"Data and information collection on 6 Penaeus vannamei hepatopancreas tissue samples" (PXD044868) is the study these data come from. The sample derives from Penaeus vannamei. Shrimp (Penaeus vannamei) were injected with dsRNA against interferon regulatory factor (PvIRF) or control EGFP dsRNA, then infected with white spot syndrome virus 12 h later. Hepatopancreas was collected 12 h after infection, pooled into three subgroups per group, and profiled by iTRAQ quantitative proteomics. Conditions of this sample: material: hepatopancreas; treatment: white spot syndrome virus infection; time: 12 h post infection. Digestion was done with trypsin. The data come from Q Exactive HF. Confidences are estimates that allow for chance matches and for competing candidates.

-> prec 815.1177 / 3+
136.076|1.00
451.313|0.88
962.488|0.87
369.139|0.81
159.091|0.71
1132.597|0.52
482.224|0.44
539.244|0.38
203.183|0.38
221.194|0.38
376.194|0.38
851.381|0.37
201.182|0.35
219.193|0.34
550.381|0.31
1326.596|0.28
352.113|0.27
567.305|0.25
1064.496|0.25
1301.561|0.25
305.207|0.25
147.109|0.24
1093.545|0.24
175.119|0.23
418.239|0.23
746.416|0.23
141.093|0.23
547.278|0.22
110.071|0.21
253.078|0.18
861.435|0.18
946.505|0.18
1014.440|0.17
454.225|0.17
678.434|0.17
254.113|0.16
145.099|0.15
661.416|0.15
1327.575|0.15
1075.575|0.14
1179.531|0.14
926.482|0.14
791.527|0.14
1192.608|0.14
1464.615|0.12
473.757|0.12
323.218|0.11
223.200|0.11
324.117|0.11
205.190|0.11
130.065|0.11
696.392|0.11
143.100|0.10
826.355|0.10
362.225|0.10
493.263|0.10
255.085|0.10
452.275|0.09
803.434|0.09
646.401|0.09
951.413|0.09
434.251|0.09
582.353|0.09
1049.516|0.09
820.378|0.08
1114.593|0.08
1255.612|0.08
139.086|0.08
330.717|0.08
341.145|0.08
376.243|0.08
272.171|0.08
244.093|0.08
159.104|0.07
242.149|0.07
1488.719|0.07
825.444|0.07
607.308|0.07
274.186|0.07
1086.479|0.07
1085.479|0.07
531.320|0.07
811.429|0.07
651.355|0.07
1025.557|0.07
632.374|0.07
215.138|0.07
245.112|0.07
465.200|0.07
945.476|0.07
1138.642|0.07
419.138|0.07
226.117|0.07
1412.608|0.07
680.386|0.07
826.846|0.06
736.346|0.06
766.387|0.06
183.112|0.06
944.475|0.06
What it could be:
#1 (+304.21)-EVLGGEGM(+15.99)VILVTENMK(+304.21) 90%
PTMs: an iTRAQ 8-plex tag on the N-terminus, oxidation on M8 and an iTRAQ 8-plex tag on K17
Formula: C92[13C]14H183N25[15N]2O33S2
Precursor error: -0.4 ppm
Annotation: 305.21 -> whole tag; 434.25 -> b(1); 451.31 -> y(1); 582.35 -> y(2); 646.40 -> b(3); 696.39 -> y(3); 825.44 -> y(4); 926.48 -> y(5); 946.51 -> b(7); 1025.56 -> y(6); 1093.55 -> b(8); 1138.64 -> y(7); 1192.61 -> b(9)